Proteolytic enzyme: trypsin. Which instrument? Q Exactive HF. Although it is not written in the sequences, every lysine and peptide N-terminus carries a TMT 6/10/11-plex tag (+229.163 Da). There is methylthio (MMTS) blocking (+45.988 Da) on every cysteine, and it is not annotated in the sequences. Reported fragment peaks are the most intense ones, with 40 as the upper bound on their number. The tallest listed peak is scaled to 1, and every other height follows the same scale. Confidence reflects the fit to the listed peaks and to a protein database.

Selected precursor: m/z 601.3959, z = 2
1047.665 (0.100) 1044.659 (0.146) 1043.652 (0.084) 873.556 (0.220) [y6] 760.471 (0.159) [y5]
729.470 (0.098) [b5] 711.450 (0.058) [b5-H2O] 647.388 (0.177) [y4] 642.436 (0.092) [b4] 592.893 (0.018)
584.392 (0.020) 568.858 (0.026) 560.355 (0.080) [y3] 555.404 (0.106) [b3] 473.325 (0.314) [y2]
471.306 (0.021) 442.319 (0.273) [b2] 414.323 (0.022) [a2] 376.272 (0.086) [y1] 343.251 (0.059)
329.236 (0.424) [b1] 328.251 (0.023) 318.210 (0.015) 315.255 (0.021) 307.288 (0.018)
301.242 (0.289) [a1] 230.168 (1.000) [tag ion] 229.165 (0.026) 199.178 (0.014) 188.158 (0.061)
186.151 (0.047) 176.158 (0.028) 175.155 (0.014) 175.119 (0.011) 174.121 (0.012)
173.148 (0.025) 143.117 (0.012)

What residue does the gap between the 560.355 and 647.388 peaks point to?
Gap: 87.033 | Match: serine (S) | Residue mass: 87.032

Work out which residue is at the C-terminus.
K, lysine.

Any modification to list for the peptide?
The answer is no.

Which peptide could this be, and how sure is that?
VILSSPK
ID confidence: 0.95

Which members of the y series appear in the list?
y1, y2, y3, y4, y5 and y6.

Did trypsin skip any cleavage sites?
No, none.

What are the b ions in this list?
b1, b2, b3, b4 and b5.